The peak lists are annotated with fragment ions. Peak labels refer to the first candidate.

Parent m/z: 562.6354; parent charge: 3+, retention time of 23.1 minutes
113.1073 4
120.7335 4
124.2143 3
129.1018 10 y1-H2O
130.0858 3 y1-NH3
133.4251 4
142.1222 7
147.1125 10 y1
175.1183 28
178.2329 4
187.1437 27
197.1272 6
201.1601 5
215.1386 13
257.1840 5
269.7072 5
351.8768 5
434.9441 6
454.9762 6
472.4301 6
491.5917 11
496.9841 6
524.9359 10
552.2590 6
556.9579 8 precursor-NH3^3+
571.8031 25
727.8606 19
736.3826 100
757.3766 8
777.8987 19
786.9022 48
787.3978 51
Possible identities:
* (+42.01)-ATSIEEIIPQASRTK [0.55]
* MDVHDLFRRLGAGAK [0.15]
* other [0.30]
Another sequence also explains some of the peaks.

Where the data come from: Organism: Homo sapiens. Cleaved with trypsin. Note that fragmentation was by HCD.